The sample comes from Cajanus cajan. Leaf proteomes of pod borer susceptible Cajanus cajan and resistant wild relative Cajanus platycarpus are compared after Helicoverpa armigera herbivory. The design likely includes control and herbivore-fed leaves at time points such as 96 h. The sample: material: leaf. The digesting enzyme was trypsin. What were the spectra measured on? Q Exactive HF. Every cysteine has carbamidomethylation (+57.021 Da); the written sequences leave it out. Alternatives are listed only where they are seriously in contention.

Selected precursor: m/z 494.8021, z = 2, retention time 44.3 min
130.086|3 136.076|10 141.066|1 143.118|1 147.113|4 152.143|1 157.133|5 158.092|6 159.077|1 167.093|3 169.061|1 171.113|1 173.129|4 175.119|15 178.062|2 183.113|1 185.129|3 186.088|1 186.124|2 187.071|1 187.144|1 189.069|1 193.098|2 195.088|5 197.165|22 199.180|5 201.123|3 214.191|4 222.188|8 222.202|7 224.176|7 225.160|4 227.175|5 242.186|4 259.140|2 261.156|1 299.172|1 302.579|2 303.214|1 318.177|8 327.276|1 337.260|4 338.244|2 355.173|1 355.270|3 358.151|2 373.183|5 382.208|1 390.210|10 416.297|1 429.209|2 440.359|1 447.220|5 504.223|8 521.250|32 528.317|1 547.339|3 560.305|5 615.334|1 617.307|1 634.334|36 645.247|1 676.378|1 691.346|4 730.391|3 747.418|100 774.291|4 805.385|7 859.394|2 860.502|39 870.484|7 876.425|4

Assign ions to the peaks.
141.066,internal GT-H2O
158.092,y1-NH3
159.077,internal GT
175.119,y1
189.069,internal MG
199.180,internal IL-CO
214.191,a2
224.176,b2-H2O
225.160,b2-NH3
227.175,internal IL
242.186,b2
259.140,y2-NH3
327.276,a3
337.260,b3-H2O
338.244,b3-NH3
355.270,b3
373.183,y4-NH3
390.210,y4
504.223,y5-NH3
521.250,y5
617.307,y6-NH3
634.334,y6
730.391,y7-NH3
747.418,y7
860.502,y8

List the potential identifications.
KILIMGGTR (near certain, 99%)
Likely interfering peptide: LANMLEGGGK (2+), giving y1 147.113, b2 185.129, y3 261.156, b3 299.172, y4 318.177, y5 447.220, y6 560.305, y7 691.346, y8 805.385, y9 876.425